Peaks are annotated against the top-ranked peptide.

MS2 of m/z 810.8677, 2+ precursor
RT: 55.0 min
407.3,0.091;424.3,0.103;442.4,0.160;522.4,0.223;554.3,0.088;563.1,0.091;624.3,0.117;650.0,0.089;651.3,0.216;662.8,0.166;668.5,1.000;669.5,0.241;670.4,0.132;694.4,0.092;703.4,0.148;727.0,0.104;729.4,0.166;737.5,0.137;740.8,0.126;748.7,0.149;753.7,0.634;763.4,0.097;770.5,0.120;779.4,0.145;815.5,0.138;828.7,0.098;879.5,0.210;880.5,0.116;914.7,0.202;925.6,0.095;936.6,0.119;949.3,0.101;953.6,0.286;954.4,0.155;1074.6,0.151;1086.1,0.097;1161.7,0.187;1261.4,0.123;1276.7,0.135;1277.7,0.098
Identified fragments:
424.3	y3 +NYK
668.5	y5 +PF
815.5	y6 +F
914.7	y7 +V
1074.6	y8 +C[+57.0215]
1161.7	y9 +S
1276.7	y10 +D
753.7	y12²⁺ +TK
953.6	b8
407.3	y3-NH3
442.4	b4-H2O
936.6	b8-NH3
669.5	y5+i
1277.7	y10+i
Proposed peptide: DTKDSC[+57.0215]VFPFNYK, firm
Modified residues: carbamidomethylation on C6 | Elemental formula: C73H105N17O23S | Calculated monoisotopic mass: 1619.7290 Da | Mass error: -5.0 ppm | Matched intensity: 51% | Cleavages seen: 8 of 12 | Precursor neutral mass: 1619.721 Da

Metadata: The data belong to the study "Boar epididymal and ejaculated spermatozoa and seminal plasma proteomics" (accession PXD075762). Sample origin: Sus scrofa domesticus. Sample details: strain: Pietrain; material: epididymal spermatozoa; health: mature fertile; fraction: gel band 17; extract: SDS extraction, SDS-PAGE in-gel tryptic digest. The digest was prepared with trypsin. Instrument = LTQ Orbitrap Velos; fragmentation = CID. MS2 resolution: low (0.5 m/z tolerance).